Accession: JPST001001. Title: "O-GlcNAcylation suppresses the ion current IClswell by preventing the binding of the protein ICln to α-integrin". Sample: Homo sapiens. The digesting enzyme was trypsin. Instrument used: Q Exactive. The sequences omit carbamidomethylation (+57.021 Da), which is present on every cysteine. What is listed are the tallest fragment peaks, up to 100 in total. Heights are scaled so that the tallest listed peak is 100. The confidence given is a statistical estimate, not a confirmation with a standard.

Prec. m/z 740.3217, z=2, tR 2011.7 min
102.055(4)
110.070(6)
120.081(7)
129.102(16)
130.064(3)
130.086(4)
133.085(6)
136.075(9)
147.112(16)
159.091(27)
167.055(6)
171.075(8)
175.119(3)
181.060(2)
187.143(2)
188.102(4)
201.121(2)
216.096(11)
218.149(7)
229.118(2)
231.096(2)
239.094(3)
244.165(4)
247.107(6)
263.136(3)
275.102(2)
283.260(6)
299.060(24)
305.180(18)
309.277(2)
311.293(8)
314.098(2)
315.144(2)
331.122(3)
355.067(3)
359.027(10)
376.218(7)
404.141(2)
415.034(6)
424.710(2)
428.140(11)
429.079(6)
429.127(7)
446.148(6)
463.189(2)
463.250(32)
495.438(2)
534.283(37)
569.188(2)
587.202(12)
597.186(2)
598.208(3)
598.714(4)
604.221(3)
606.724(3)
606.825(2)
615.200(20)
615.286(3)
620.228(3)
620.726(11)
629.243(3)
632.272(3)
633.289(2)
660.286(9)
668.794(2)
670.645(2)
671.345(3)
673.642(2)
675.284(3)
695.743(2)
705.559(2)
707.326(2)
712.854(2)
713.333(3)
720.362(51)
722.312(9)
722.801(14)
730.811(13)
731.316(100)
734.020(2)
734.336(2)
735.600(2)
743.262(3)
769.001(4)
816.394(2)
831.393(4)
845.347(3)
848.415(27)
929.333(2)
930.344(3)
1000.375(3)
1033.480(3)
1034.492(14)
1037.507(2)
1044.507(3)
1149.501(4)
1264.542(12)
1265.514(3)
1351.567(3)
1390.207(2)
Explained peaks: 129.102 -> y1-H2O, 130.086 -> y1-NH3, 147.112 -> y1, 159.091 -> immonium W, 188.102 -> a2, 201.121 -> y2-NH3, 216.096 -> b2, 218.149 -> y2, 305.180 -> y3, 314.098 -> b3-NH3, 315.144 -> int WQ, 331.122 -> b3, 376.218 -> y4, 424.710 -> y8(2+), 428.140 -> b4-H2O, 429.127 -> b4-NH3, 446.148 -> b4, 463.250 -> y5, 534.283 -> y6, 615.200 -> b5-NH3, 720.362 -> y7, 731.316 -> prec-H2O(2+), 743.262 -> b6-NH3, 831.393 -> y8-NH3, 848.415 -> y8, 929.333 -> b7-NH3, 1000.375 -> b8-NH3, 1034.492 -> y9, 1149.501 -> y10, 1264.542 -> y11, 1351.567 -> y12
Peptide candidates:
- QSDDWQWASASAK - 0.99
Mods: none; Elemental formula: C64H90N18O23; Calculated monoisotopic mass: 1478.6426 Da; Explained intensity: 60%; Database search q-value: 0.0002; From protein: HAUS augmin-like complex subunit 7 (HAUS7, Q99871); Position in protein: 196-208; Taxon: Homo sapiens; Measured neutral mass: 1478.629 Da; Stretches of unproven order: none